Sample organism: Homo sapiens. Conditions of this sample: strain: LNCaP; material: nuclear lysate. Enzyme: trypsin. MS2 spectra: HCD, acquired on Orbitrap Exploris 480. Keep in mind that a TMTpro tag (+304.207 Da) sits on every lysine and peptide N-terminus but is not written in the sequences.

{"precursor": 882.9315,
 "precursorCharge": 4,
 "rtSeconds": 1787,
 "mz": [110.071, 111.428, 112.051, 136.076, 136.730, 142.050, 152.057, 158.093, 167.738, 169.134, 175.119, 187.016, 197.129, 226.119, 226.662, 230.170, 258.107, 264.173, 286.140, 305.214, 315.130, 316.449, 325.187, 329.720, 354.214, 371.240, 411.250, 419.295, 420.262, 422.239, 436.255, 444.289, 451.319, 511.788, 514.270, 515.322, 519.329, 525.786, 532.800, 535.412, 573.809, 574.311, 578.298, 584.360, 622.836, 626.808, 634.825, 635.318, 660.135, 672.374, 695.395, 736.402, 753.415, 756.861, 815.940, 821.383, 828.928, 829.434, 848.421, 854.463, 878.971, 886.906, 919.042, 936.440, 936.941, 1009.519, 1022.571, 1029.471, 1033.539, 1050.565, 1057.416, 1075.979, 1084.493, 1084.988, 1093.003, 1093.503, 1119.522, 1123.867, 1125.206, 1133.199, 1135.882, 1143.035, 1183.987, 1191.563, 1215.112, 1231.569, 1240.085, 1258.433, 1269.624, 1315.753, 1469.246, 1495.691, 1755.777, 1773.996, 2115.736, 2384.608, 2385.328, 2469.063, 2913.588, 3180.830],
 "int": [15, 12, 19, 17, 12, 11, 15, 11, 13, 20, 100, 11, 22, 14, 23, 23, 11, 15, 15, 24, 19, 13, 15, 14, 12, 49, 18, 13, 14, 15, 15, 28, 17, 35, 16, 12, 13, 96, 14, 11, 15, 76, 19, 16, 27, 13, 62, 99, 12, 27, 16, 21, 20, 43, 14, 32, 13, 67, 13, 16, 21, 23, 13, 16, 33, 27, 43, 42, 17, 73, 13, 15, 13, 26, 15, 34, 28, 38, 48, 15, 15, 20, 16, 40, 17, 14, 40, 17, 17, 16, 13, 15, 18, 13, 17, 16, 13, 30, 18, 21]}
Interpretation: RPQYSNPPVQGEVMEGADN[Deamidated]QGAGEQGRPVR
Conf.: low, 40%
Close rivals: RPQYSNPPVQGEVMEGADNQ[Deamidated]GAGEQGRPVR [very low, 35%]; RPQYSNPPVQGEVMEGADNQGAGEQ[Deamidated]GRPVR [very low, 10%]
Source protein: Y-box-binding protein 1 (YBX1, P67809)
Observed mass: 3527.697 Da
Assignments (best match): 175.119 is y1 +R, 371.240 is y3 +PV, 264.173 is y4(2+) +R, 584.360 is y5 +G, 1269.624 is y12, 635.318 is y12(2+), 756.861 is y15(2+) +GAD, 821.383 is y16(2+) +E, 886.906 is y17(2+) +M, 936.440 is y18(2+) +V, 1029.471 is y20(2+) +GE, 1093.503 is y21(2+) +Q, 1143.035 is y22(2+) +V, 1191.563 is y23(2+) +P, 1240.085 is y24(2+) +P, 1050.565 is b6, 525.786 is b6(2+), 574.311 is b7(2+) +P, 622.836 is b8(2+) +P, 672.374 is b9(2+) +V, 736.402 is b10(2+) +Q, 829.434 is b12(2+) +GE, 878.971 is b13(2+) +V, 158.093 is y1-NH3, 354.214 is y3-NH3, 695.395 is y6-NH3, 1009.519 is y10-NH3, 626.808 is y12-NH3(2+), 1495.691 is y15-NH3, 1755.777 is y17-NH3, 1084.493 is y21-H2O(2+), 1084.988 is y21-NH3(2+), 1231.569 is y24-NH3(2+), 1033.539 is b6-NH3, 1022.571 is a6, 169.134 is int PV-CO, 197.129 is int PV, 226.119 is int PQ, 258.107 is int EQ, 286.140 is int GEV, 315.130 is int QGE, 325.187 is int PVQ, 422.239 is int PPVQ, 136.076 is imm(Y), 305.214 is intact tag, 936.941 is y18(2+) iso1